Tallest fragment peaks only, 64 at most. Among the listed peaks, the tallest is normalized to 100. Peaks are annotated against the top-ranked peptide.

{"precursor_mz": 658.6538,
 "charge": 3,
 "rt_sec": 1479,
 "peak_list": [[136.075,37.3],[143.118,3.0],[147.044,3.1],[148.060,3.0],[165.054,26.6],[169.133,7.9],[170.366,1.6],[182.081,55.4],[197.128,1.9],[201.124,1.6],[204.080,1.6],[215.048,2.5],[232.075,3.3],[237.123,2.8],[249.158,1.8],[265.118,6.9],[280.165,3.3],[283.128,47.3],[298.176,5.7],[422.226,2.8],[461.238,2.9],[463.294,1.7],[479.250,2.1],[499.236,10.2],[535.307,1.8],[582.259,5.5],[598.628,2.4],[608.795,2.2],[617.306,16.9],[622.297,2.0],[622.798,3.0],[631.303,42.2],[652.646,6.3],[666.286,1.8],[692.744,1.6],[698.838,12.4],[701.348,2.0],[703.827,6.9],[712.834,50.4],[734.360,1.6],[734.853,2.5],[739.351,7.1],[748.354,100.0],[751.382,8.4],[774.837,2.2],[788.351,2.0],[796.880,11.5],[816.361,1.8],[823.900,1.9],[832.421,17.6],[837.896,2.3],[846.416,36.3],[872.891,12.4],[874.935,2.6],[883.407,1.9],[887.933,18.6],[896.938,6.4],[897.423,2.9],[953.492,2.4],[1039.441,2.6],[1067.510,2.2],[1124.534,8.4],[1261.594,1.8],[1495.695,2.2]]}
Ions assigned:
mz,ion
136.075,immonium Y
169.133,internal PV-CO
182.081,y(1)
197.128,internal PV
201.124,internal VT
265.118,y(2)-H2O
280.165,internal PVT-H2O
283.128,y(2)
298.176,internal PVT
422.226,b(3)
461.238,y(4)-H2O
479.250,y(4)
535.307,b(4)
622.297,b(11)-H2O++
622.798,b(11)-NH3++
631.303,b(11)++
652.646,precursor-H2O+++
703.827,b(12)-H2O++
712.834,b(12)++
734.360,b(6)-NH3
739.351,b(13)-H2O++
748.354,b(13)++
751.382,b(6)
796.880,b(14)++
837.896,b(15)-NH3++
846.416,b(15)++
887.933,b(16)-H2O++
896.938,b(16)++
953.492,b(8)
1067.510,b(9)
1124.534,b(10)
1261.594,b(11)
1495.695,b(13)
Proposed peptides: {"RHQITDTTNGHYAPVTY": "very high"}
Mods: none
Bonds covered: 12 of 16
Residues whose order the peaks leave open: R1-Q3, T5-D6

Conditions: Fragmentation technique: HCD.